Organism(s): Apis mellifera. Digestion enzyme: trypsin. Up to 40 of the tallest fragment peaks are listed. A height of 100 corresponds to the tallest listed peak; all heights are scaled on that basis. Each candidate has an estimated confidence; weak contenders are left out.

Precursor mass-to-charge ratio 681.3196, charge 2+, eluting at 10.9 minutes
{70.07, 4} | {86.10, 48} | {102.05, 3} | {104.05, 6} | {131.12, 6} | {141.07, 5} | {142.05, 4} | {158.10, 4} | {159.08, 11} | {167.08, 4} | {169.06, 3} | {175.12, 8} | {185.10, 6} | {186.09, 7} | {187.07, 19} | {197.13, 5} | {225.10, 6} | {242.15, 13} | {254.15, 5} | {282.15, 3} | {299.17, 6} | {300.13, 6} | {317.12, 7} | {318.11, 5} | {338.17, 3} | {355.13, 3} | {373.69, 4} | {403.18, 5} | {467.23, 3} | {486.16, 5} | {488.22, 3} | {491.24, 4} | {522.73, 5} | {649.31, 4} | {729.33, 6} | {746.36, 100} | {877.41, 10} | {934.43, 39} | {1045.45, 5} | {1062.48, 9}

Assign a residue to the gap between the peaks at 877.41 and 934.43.
The separation is 57.02, consistent with glycine (G) at residue mass 57.02.

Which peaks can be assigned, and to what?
{"175.12": "y1 +R", "491.24": "y4 +ANM", "649.31": "y6 +SA", "746.36": "y7 +P", "373.69": "y7²⁺", "877.41": "y8 +M", "934.43": "y9 +G", "1062.48": "y10 +Q", "187.07": "b2 +GE", "158.10": "y1-NH3", "403.18": "y3-NH3", "729.33": "y7-NH3", "1045.45": "y10-NH3", "522.73": "y10-H2O²⁺", "169.06": "b2-H2O", "282.15": "b3-H2O", "467.23": "b5-H2O", "159.08": "a2", "186.09": "internal QG", "242.15": "internal IQ", "299.17": "internal IQG", "317.12": "internal QGM", "70.07": "imm P", "86.10": "imm L/I", "102.05": "imm E", "104.05": "imm M"}

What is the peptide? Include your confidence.
GEIQGMPSAANMR, 99%

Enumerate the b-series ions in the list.
b2.

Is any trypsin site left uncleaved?
Missed sites: 0.

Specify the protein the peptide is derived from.
CRISP/Allergen/PR-1 (LOC107964911, A0A7M7IJI5), residues 59 to 71; number of other genes with the same peptide: 1.